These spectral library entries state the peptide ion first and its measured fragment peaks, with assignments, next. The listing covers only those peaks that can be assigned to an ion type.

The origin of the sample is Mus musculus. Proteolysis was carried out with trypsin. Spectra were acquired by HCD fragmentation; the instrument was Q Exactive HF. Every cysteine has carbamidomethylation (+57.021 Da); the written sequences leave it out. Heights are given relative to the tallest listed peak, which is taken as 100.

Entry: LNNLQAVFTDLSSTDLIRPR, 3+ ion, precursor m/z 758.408
120.080: 53 [imm(F)]
158.092: 6 [y1-NH3]
175.119: 65 [y1]
200.139: 32 [a2]
211.107: 26 [b2-NH3]
228.133: 100 [b2]
272.170: 26 [y2]
325.149: 19 [b3-NH3]
342.176: 84 [b3]
411.241: 7 [y3-NH3]
427.254: 8 [y7-NH3^2]
455.256: 8 [b4]
579.332: 41 [y10^2]
654.441: 34 [y5]
687.374: 8 [y12^2]
760.906: 32 [y13^2]
810.435: 43 [y14^2]
845.957: 73 [y15^2]
900.990: 7 [y16-H2O^2]
901.482: 22 [y16-NH3^2]
909.982: 62 [y16^2]
966.524: 11 [y17^2]
967.030: 20 [y17^2 13C]
1023.551: 21 [y18^2]
1027.533: 7 [y9-NH3]
1041.561: 11 [b19-NH3^2]
1044.566: 7 [y9]
1255.648: 7 [y11-NH3]
Probability correct: 0.99

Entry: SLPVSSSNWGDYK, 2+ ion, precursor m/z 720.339
129.102: 54 [y1-H2O]
130.086: 14 [y1-NH3]
136.075: 33 [imm(Y)]
147.112: 28 [y1]
159.091: 12 [imm(W)]
173.128: 83 [a2]
201.123: 10 [b2]
284.160: 13 [internal PVS]
298.176: 8 [b3]
310.174: 39 [y2]
482.221: 15 [y4]
956.401: 26 [y8]
1043.437: 100 [y9]
1142.505: 14 [y10]
Probability correct: 0.99

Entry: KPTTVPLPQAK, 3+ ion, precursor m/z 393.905
129.102: 34 [y1-H2O]
130.086: 16 [y1-NH3]
147.112: 19 [y1]
200.138: 3 [y2-H2O]
209.128: 8 [b2-NH3]
218.149: 21 [y2]
226.154: 22 [b2]
282.143: 11 [internal PTT-H2O]
297.155: 27 [internal PQA]
300.155: 3 [internal PTT]
309.193: 3 [b3-H2O]
327.201: 17 [b3]
328.198: 9 [y3-H2O]
329.179: 12 [y3-NH3]
346.208: 7 [y3]
399.221: 6 [internal PTTV]
410.236: 14 [b4-H2O]
428.248: 28 [b4]
443.259: 100 [y4]
499.324: 6 [a5]
509.307: 17 [b5-H2O]
527.317: 69 [b5]
556.343: 7 [y5]
653.392: 12 [y6]
Probability correct: 0.99

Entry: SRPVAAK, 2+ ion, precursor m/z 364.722
129.102: 100 [y1-H2O]
130.086: 86 [y1-NH3]
147.112: 66 [y1]
169.133: 11 [internal PV-CO]
197.128: 9 [internal PV]
200.138: 4 [y2-H2O]
201.123: 4 [y2-NH3]
218.150: 21 [y2]
227.113: 48 [b2-NH3]
244.140: 33 [b2]
256.152: 2 [b5^2]
268.164: 11 [internal PVA]
289.185: 11 [y3]
339.202: 3 [internal PVAA]
412.266: 20 [a4]
423.231: 3 [b4-NH3]
440.259: 30 [b4]
483.302: 46 [a5]
485.305: 12 [y5]
511.298: 91 [b5]
554.339: 75 [a6]
582.334: 46 [b6]
Probability correct: 0.98

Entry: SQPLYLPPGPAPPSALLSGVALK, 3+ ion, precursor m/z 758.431
129.102: 42 [y1-H2O]
130.085: 20 [y1-NH3]
136.075: 21 [imm(Y)]
147.112: 38 [y1]
216.097: 59 [b2]
226.115: 11 [internal GPA]
228.132: 14 [internal GVA]
244.164: 24 [y5^2]
252.132: 20 [internal PPG]
260.196: 21 [y2]
295.140: 8 [b3-H2O]
323.169: 14 [internal PGPA]
331.232: 17 [y3]
374.206: 71 [internal PLY]
408.219: 18 [b4-H2O]
420.223: 100 [internal PPGPA]
426.231: 6 [b4]
466.260: 6 [internal PPSAL]
487.286: 27 [internal PLYL]
528.323: 6 [y11^2]
571.283: 12 [b5-H2O]
574.347: 23 [y6]
576.851: 78 [y12^2]
584.341: 6 [internal PLYLP]
589.292: 6 [b5]
684.365: 16 [b6-H2O]
687.426: 16 [y7]
702.376: 17 [b6]
786.458: 75 [y17^2]
800.519: 5 [y8]
871.563: 6 [y9]
958.577: 13 [y10]
1055.641: 41 [y11]
1152.692: 59 [y12]
1474.858: 6 [y16]
1571.897: 5 [y17]
Probability correct: 0.99